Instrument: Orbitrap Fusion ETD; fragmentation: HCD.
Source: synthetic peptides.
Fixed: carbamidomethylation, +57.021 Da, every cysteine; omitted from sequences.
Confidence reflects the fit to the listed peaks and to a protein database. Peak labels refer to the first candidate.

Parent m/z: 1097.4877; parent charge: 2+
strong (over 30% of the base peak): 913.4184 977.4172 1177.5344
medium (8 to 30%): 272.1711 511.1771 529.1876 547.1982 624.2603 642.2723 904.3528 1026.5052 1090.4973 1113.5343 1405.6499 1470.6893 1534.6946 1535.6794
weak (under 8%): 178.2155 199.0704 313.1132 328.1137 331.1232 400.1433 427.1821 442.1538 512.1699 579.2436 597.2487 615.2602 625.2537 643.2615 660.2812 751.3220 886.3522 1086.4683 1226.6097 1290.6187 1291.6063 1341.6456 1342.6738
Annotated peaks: 272.17 y2 +PR; 751.32 y6; 977.42 y8 +PE; 1090.50 y9 +L; 1177.53 y10 +S; 1290.62 y11 +I; 1405.65 y12 +D; 1534.69 y13 +E; 547.20 b5; 660.28 b6 +I; 904.35 b8 +ED; 913.42 y8-CH4SO; 1026.51 y9-CH4SO; 1113.53 y10-CH4SO; 1226.61 y11-CH4SO; 1341.65 y12-CH4SO; 1470.69 y13-CH4SO; 199.07 b2-H2O; 328.11 b3-H2O; 442.15 b4-H2O; 529.19 b5-H2O; 642.27 b6-H2O; 643.26 b6-NH3; 313.11 int(SEN-H2O); 331.12 int(SEN); 1291.61 y11 13C; 1535.68 y13 13C
Leading candidate: ESENSIEDISLPECTAM[+15.9949]PR (prob. 99%)
PTMs: oxidation on M17
Formula: C88H144N24O37S2
Calculated mass: 2192.9566 Da
Mass error: +2.0 ppm
Matched intensity: 84%
Bond coverage: 9 of 18
Observed mass: 2192.961 Da
Residues the ladder does not order: E1-S5, P12-E13, C14-M17, P18-R19